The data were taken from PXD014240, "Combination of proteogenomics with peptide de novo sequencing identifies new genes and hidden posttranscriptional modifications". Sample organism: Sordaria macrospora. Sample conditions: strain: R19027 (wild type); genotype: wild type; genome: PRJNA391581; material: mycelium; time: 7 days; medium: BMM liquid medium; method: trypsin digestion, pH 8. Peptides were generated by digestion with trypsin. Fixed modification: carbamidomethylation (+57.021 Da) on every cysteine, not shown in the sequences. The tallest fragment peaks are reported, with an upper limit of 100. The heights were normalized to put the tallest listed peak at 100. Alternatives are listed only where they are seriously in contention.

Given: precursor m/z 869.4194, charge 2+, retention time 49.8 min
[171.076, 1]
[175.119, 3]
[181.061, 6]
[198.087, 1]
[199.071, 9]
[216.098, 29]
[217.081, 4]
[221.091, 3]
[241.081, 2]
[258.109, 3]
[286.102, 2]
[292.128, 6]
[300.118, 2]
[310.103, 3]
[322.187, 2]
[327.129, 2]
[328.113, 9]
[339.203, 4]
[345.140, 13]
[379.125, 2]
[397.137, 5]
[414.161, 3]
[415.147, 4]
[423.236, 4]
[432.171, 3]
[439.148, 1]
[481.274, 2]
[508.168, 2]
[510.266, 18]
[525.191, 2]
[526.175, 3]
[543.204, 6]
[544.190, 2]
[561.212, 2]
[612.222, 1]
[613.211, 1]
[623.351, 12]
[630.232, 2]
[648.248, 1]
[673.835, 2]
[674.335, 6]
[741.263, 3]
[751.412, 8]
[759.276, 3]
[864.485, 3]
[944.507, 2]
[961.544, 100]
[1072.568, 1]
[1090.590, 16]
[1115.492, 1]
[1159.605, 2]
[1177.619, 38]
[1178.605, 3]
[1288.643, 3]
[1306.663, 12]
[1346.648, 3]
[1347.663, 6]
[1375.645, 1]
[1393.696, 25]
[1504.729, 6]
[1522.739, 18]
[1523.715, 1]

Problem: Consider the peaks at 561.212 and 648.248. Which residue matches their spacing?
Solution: Gap of 87.036 observed, consistent with residue mass 87.032 for serine (S).

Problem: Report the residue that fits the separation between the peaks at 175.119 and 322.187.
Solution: The distance between the peaks is 147.068, which fits the residue mass of phenylalanine (F), 147.068.

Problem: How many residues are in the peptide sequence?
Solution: 15 residues.

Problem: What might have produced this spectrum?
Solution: SQESESEPLQISTFR
Estimated probability: 0.99
Runners-up: nothing close

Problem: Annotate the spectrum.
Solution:
175.119: y1+
322.187: y2+
423.236: y3+
510.266: y4+
623.351: y5+
751.412: y6+
864.485: y7+
961.544: y8+
481.274: y8++
1090.590: y9+
1177.619: y10+
1306.663: y11+
1393.696: y12+
1522.739: y13+
216.098: b2+
345.140: b3+
432.171: b4+
561.212: b5+
648.248: b6+
1115.492: b10+
1072.568: y9-H2O+
1159.605: y10-H2O+
1288.643: y11-H2O+
1504.729: y13-H2O+
198.087: b2-H2O+
199.071: b2-NH3+
327.129: b3-H2O+
328.113: b3-NH3+
414.161: b4-H2O+
415.147: b4-NH3+
543.204: b5-H2O+
544.190: b5-NH3+
630.232: b6-H2O+
759.276: b7-H2O+
217.081: int(ES)
258.109: int(QE)
339.203: int(PLQ)

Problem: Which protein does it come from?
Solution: Nucleotide exchange factor SIL1 (SMACR_00245, A0A8S9A4W4), residues 286 to 300.